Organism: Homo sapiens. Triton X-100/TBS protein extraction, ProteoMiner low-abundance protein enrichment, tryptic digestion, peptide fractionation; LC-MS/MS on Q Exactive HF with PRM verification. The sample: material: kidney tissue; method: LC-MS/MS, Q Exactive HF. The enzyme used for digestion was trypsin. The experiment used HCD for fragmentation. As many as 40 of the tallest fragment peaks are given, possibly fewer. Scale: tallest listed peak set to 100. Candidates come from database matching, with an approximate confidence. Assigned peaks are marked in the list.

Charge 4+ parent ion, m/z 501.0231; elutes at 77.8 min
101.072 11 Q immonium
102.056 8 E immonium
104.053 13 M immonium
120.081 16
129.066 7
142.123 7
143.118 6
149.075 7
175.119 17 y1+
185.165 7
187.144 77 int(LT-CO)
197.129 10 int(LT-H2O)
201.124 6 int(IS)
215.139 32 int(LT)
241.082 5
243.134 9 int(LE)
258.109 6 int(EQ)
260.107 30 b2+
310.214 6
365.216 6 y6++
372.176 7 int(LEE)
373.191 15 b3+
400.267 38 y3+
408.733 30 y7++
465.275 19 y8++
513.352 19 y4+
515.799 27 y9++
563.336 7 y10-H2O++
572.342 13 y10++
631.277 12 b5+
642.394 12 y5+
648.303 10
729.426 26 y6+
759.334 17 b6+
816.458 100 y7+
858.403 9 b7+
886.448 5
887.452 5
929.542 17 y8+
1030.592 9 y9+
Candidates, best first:
- MQLEEQVLTISSEIPKR 99%
Molecular formula: C86H149N23O29S
Explained intensity: 88%
Bonds covered: 13 of 16
Protein: RAD50-interacting protein 1 (RINT1, Q6NUQ1)
Organism: Homo sapiens
Measured neutral mass: 2000.063 Da